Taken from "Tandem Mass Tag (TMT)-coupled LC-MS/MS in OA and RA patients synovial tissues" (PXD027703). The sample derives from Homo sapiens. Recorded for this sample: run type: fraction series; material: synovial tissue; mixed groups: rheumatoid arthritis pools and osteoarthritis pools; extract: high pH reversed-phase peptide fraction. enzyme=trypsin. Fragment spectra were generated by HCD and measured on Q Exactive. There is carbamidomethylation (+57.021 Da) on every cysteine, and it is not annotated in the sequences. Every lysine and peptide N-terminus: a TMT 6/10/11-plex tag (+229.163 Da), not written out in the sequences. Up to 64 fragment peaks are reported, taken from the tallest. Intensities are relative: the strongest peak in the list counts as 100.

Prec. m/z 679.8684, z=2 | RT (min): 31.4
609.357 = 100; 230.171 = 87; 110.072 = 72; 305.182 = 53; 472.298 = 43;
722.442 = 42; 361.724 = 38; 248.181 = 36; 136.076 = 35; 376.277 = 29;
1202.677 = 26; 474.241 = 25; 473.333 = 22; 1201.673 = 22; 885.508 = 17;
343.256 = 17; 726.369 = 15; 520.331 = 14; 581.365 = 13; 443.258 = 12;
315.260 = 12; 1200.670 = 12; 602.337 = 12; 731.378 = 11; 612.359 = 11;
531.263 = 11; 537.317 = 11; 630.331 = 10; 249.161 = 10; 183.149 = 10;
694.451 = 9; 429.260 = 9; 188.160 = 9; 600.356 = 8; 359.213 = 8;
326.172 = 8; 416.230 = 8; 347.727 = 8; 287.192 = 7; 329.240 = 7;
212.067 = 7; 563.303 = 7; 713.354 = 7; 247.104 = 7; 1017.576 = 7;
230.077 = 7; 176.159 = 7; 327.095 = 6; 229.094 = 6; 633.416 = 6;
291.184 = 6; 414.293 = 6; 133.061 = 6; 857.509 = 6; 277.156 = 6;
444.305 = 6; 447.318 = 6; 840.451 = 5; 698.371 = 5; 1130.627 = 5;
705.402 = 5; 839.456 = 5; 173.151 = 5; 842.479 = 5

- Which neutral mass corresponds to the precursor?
  The neutral mass is 1357.722 Da, from (m/z − 1.00728) × 2.

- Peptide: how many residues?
  Number of residues: 9.

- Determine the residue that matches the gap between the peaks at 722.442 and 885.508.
  The gap equals 163.066 and corresponds to tyrosine (Y), which has a residue mass of 163.063.

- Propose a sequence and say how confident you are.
  LEHLYLNNN
Probability: 0.99

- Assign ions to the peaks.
  m/z 609.357: b3
m/z 230.171: intact tag
m/z 110.072: H immonium
m/z 472.298: b2
m/z 722.442: b4
m/z 361.724: b4^2
m/z 136.076: Y immonium
m/z 885.508: b5
m/z 343.256: b1
m/z 581.365: a3
m/z 443.258: b5^2
m/z 315.260: a1
m/z 249.161: int LY-28
m/z 694.451: a4
m/z 247.104: y2
m/z 230.077: y2-17
m/z 229.094: y2-18
m/z 133.061: y1
m/z 857.509: a5
m/z 277.156: int LY
m/z 444.305: a2

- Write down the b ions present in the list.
  b1, b2, b3, b4 and b5.